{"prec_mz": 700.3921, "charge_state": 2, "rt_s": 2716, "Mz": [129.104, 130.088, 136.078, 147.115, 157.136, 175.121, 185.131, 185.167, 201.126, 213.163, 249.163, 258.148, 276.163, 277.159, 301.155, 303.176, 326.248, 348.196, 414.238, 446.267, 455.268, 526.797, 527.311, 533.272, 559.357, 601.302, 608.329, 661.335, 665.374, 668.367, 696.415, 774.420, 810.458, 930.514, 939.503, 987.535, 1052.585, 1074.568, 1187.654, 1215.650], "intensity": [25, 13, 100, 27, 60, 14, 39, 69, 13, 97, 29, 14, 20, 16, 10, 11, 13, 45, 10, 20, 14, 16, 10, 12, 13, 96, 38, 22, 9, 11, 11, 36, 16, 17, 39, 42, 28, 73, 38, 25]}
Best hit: ALYIENHLGIEK
Match confidence: almost certain, 99%
Chemical formula: C64H102N16O19
Monoisotopic mass: 1398.7507 Da
Mass error: +13.5 ppm
Matched intensity: 49%
Backbone bonds with an ion: 9 of 11
Measured neutral mass: 1398.770 Da
Residues the ladder does not order: A1-L2, G9-I10
Assignments:
y1 147.115
y2 276.163
y4 446.267
y5 559.357
y6 696.415
y7 810.458
y8 939.503
y9 1052.585
y9^2+ 526.797
y10 1215.650
y10^2+ 608.329
b2 185.131
b3 348.196
y1-H2O 129.104
y1-NH3 130.088
y2-H2O 258.148
a2 157.136
internal-LY-CO 249.163
internal-LY 277.159
immonium Y 136.078
Likely interfering peptide: VLLSGGVIQQETR, charge 2, m/z 700.41; its peaks: y1 175.121, b2 213.163, b3 326.248, y4 533.272, y5 661.335, y6 774.420, y8 930.514, y9 987.535, y10 1074.568, y11 1187.654

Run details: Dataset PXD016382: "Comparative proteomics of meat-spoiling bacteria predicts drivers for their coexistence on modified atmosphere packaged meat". Experimental condition: material: bacterial cells; medium: meat simulation medium; time: exponential growth phase. Proteolysis was carried out with trypsin. The instrument in this experiment was Q Exactive HF-X; ions were fragmented by HCD.